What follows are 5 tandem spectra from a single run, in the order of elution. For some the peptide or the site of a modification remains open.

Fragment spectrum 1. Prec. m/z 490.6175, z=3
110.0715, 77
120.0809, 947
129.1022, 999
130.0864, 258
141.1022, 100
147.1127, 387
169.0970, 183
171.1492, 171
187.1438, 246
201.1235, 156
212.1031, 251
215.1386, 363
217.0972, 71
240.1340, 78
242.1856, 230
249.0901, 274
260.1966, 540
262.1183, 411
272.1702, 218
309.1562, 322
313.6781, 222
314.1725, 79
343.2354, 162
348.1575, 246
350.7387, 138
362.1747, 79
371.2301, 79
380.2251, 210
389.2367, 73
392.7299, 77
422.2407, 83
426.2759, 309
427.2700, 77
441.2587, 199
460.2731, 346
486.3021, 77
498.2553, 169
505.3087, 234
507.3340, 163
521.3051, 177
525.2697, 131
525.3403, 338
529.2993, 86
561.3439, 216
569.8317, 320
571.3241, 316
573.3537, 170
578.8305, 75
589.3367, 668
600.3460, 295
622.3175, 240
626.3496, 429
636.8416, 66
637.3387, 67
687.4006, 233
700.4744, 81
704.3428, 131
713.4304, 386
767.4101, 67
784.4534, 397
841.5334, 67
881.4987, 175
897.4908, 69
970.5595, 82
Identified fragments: 147.1127 -> y1 +K | 260.1966 -> y2 +L | 389.2367 -> y3 +E | 460.2731 -> y4 +A | 573.3537 -> y5 +I | 687.4006 -> y6 +N | 784.4534 -> y7 +P | 392.7299 -> y7^2 | 881.4987 -> y8 +P | 441.2587 -> y8^2 | 242.1856 -> b2 +KL | 343.2354 -> b3 +T | 589.3367 -> b5 +M(ox)V | 897.4908 -> b8 +PPN | 129.1022 -> y1-H2O | 130.0864 -> y1-NH3 | 371.2301 -> y3-H2O | 525.3403 -> b5-CH4SO | 571.3241 -> b5-H2O | 561.3439 -> a5 | 309.1562 -> int(PPN) | 314.1725 -> int(IAE) | 348.1575 -> int(TM(ox)V) | 362.1747 -> int(LTM(ox)) | 422.2407 -> int(PPNI) | 622.3175 -> int(PPNIAE)
Proposed peptide: KLTM(ox)VPPNIAELK
Est. probability: 0.99
Share of listed intensity explained: 48%

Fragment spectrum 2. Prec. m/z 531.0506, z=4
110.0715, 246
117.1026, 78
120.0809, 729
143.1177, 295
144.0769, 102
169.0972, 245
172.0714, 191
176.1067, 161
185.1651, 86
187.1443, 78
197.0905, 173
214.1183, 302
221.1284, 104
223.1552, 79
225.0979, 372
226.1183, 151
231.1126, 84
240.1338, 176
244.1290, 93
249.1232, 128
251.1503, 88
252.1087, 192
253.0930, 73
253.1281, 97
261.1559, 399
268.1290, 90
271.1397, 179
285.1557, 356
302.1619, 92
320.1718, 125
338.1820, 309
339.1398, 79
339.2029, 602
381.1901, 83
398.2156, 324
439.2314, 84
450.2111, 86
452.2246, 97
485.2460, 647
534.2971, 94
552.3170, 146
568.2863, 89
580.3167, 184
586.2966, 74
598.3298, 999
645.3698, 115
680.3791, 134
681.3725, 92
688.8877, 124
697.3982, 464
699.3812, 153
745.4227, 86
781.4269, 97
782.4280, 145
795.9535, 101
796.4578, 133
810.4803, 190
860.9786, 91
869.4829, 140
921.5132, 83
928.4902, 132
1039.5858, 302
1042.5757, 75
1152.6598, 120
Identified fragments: 261.1559 -> y2 +NK | 398.2156 -> y3 +H | 485.2460 -> y4 +S | 598.3298 -> y5 +L | 697.3982 -> y6 +V | 810.4803 -> y7 +L | 1039.5858 -> y9 +TQ | 1152.6598 -> y10 +I | 645.3698 -> y11^2 +H | 688.8877 -> y12^2 +S | 795.9535 -> y14^2 +TL | 869.4829 -> y15^2 +F | 214.1183 -> b2 +VN | 271.1397 -> b3 +G | 745.4227 -> b7 | 244.1290 -> y2-NH3 | 381.1901 -> y3-NH3 | 580.3167 -> y5-H2O | 680.3791 -> y6-NH3 | 921.5132 -> y8-NH3 | 860.9786 -> y15-NH3^2 | 197.0905 -> b2-NH3 | 253.1281 -> b3-H2O | 144.0769 -> int(NG-CO) | 172.0714 -> int(NG) | 221.1284 -> int(FT-CO) | 223.1552 -> int(HI-CO) | 225.0979 -> int(SH) | 231.1126 -> int(FT-H2O) | 249.1232 -> int(FT) | 251.1503 -> int(HI) | 252.1087 -> int(HN) | 285.1557 -> int(NGL) | 320.1718 -> int(LSH-H2O) | 338.1820 -> int(LSH) | 339.1398 -> int(SHN) | 439.2314 -> int(TLSH) | 452.2246 -> int(LSHN) | 110.0715 -> H immonium | 120.0809 -> F immonium | 796.4578 -> y14^2 M+1
Proposed peptide: VNGLFTLSHITQLVLSHNK
Est. probability: 0.99
Share of listed intensity explained: 73%

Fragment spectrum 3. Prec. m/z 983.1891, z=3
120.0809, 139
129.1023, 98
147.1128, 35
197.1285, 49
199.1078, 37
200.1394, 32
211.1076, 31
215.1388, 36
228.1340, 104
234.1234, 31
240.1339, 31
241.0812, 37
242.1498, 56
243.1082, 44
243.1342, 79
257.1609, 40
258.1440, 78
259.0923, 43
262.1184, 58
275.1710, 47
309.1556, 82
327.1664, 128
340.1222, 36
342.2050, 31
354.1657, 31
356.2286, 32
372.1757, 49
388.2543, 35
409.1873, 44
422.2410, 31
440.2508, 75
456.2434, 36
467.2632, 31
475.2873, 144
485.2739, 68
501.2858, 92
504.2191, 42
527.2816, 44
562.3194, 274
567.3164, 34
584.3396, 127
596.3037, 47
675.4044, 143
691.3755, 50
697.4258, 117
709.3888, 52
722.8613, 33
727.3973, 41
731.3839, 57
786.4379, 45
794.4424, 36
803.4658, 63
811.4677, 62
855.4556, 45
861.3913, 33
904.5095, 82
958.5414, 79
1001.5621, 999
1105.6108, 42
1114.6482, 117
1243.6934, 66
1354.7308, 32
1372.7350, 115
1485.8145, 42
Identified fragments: 147.1128 -> y1 +K | 275.1710 -> y2 +Q | 388.2543 -> y3 +L | 475.2873 -> y4 +S | 562.3194 -> y5 +S | 675.4044 -> y6 +I | 803.4658 -> y7 +Q | 904.5095 -> y8 +T | 1001.5621 -> y9 +P | 501.2858 -> y9^2 | 1114.6482 -> y10 +L | 1243.6934 -> y11 +E | 1372.7350 -> y12 +E | 1485.8145 -> y13 +I | 356.2286 -> b3 +KNL | 485.2739 -> b4 +E | 584.3396 -> b5 +V | 697.4258 -> b6 +L | 811.4677 -> b7 +N | 958.5414 -> b8 +F | 1105.6108 -> b9 +F | 731.3839 -> b12^2 +NNQ | 129.1023 -> y1-H2O | 257.1609 -> y2-H2O | 258.1440 -> y2-NH3 | 786.4379 -> y7-NH3 | 1354.7308 -> y12-H2O | 855.4556 -> y15-H2O^2 | 467.2632 -> b4-H2O | 567.3164 -> b5-NH3 | 794.4424 -> b7-NH3 | 722.8613 -> b12-NH3^2 | 199.1078 -> int(PT) | 200.1394 -> int(NL-CO) | 215.1388 -> int(LE-CO) | 228.1340 -> int(NL) | 234.1234 -> int(NF-CO) | 241.0812 -> int(EE-H2O) | 242.1498 -> int(QI) | 243.1082 -> int(NQ) | 243.1342 -> int(LE) | 259.0923 -> int(EE) | 262.1184 -> int(NF) | 309.1556 -> int(PTQ-H2O) | 327.1664 -> int(PTQ) | 342.2050 -> int(LEV) | 354.1657 -> int(IEE-H2O) | 372.1757 -> int(IEE) | 409.1873 -> int(NFF) | 440.2508 -> int(LPTQ) | 456.2434 -> int(NLEV) | 504.2191 -> int(FNNQ) | 527.2816 -> int(PTQIS) | 120.0809 -> F immonium
Proposed peptide: KNLEVLNFFNNQIEELPTQISSLQK at M+1
Est. probability: 0.90
Share of listed intensity explained: 92%

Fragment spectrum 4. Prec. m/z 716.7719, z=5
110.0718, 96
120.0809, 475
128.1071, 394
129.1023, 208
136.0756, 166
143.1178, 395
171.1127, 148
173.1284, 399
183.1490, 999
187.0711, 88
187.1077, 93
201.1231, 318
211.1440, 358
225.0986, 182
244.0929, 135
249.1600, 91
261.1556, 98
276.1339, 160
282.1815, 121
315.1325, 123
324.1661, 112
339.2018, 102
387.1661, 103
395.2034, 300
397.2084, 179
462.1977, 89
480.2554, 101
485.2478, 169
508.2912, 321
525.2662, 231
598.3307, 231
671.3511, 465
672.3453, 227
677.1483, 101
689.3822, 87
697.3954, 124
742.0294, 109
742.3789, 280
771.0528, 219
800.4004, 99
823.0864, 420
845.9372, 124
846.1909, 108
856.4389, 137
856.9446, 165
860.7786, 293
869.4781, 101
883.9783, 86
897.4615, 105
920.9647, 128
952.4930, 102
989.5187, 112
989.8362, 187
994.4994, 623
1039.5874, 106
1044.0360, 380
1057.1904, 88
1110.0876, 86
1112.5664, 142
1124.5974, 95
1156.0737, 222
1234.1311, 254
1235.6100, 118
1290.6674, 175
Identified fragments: 395.2034 -> y3 +YGR | 508.2912 -> y4 +L | 671.3511 -> y5 +Y | 856.4389 -> y13^2 | 920.9647 -> y14^2 +E | 994.4994 -> y15^2 +F | 1044.0360 -> y16^2 +V | 1112.5664 -> y17^2 +H | 1156.0737 -> y18^2 +S | 771.0528 -> y18^3 | 1234.1311 -> y20^2 +GV | 823.0864 -> y20^3 | 1290.6674 -> y21^2 +L | 860.7786 -> y21^3 | 952.4930 -> y23^3 +FQ | 1057.1904 -> y26^3 +ADQ | 201.1231 -> b2 +VT | 173.1284 -> a2 | 143.1178 -> int(LG-CO) | 171.1127 -> int(LG) | 183.1490 -> int(PI-CO) | 187.0711 -> int(AD) | 187.1077 -> int(VS) | 211.1440 -> int(PI) | 225.0986 -> int(SH) | 244.0929 -> int(DQ) | 276.1339 -> int(QF) | 282.1815 -> int(PIA) | 315.1325 -> int(ADQ) | 324.1661 -> int(VSH) | 397.2084 -> int(PIAD) | 462.1977 -> int(ADQF) | 525.2662 -> int(PIADQ) | 110.0718 -> H immonium | 120.0809 -> F immonium | 136.0756 -> Y immonium | 856.9446 -> y13^2 M+1
Proposed peptide: VTPIADQFQLGVSHVFEYIRSETYKYLYGR
Est. probability: 0.90
Share of listed intensity explained: 71%

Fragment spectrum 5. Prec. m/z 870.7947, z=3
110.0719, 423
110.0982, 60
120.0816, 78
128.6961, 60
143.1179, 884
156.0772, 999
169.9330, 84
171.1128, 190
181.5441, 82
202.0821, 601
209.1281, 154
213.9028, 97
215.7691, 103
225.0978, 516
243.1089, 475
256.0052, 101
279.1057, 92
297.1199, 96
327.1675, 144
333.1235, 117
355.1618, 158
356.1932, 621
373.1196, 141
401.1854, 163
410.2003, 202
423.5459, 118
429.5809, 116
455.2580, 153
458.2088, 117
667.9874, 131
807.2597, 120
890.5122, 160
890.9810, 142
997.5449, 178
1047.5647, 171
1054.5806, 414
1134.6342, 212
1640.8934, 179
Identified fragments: 156.0772 -> y1 +H | 243.1089 -> y2 +S | 356.1932 -> y3 +L | 455.2580 -> y4 +V | 1134.6342 -> y10 | 890.9810 -> y16^2 | 1054.5806 -> y19^2 +LDV | 171.1128 -> b2 +GI | 225.0978 -> y2-H2O | 355.1618 -> b4-NH3 | 143.1179 -> a2 | 202.0821 -> int(SN) | 333.1235 -> int(SNM) | 110.0719 -> H immonium | 120.0816 -> F immonium
Proposed peptide: GISNMLDVN(deam)GLFTLSHITQLVLSH
Est. probability: 0.80

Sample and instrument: The material is from Homo sapiens. Fragmentation method: HCD.